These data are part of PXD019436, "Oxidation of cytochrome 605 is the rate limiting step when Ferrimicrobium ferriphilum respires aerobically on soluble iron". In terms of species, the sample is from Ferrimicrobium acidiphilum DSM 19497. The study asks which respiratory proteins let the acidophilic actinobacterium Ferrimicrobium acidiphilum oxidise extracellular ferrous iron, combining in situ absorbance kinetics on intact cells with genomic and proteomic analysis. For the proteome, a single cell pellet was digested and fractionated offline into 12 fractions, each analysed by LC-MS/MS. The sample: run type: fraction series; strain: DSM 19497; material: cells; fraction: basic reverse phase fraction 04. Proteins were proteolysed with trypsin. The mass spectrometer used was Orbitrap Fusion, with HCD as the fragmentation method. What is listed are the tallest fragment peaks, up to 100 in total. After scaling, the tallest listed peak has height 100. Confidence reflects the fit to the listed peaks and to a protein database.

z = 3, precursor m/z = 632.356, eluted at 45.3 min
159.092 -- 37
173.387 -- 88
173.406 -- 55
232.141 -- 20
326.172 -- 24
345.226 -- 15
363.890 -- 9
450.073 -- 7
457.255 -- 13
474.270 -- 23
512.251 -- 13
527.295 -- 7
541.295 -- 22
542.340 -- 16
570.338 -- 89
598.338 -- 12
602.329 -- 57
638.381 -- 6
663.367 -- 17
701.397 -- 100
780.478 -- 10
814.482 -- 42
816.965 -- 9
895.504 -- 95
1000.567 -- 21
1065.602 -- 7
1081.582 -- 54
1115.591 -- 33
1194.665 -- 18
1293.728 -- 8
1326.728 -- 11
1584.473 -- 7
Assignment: RAGTAIPLDWLVQELGR
Assignment confidence: very high
PTMs: none
Chemical formula: C85H139N25O24
Calculated monoisotopic mass: 1894.0425 Da
Explained intensity: 77%
Precursor neutral mass: 1894.046 Da
Peak labels: y2 (232.141); y3 (345.226); y4 (474.270); y5 (602.329); y6 (701.397); y7 (814.482); y8 (1000.567); y9 (1115.591); y11^2 (663.367); b5 (457.255); b6 (570.338); b8 (780.478); b9 (895.504); b10 (1081.582); b10^2 (541.295); b11 (1194.665); b12 (1293.728); a6 (542.340); PLD internal (326.172); PLDW internal (512.251); imm W (159.092)